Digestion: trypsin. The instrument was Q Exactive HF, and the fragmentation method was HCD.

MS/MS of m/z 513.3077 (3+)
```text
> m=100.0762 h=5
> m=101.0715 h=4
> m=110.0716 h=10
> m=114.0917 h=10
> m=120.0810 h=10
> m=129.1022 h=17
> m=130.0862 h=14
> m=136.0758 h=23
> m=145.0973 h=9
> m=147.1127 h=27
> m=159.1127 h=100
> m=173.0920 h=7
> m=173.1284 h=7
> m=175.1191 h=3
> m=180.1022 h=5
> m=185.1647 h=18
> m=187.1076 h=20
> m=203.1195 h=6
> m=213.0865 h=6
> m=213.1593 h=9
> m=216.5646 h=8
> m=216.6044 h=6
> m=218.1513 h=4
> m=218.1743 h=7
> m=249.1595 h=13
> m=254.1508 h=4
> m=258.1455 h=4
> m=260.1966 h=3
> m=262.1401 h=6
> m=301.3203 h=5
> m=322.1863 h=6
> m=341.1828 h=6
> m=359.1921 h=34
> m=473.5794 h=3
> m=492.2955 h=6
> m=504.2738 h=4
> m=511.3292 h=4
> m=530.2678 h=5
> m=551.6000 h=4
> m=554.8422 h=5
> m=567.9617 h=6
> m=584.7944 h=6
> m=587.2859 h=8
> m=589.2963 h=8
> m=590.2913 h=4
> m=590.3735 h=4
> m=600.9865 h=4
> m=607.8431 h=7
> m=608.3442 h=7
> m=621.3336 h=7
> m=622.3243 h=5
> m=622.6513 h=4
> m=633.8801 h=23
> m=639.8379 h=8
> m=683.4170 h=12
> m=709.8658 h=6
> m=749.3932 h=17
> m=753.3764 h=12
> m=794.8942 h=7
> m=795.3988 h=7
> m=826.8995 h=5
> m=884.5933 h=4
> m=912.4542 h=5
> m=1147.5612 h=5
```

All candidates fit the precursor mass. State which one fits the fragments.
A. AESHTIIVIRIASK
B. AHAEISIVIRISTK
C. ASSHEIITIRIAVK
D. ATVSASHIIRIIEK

D fits best. Series b and y, matched ions: 1 for A, 1 for B, 2 for C and 8 for D.

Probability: 99%
Assigned peaks:
  147.1127 y1
  884.5933 y7
  511.3292 y8(2+)
  554.8422 y9(2+)
  633.8801 y11(2+)
  683.4170 y12(2+)
  173.0920 b2
  359.1921 b4
  129.1022 y1-H2O
  130.0862 y1-NH3
  258.1455 y2-H2O
  254.1508 b3-H2O
  341.1828 b4-H2O
  749.3932 b8-H2O
  145.0973 a2
  110.0716 immonium H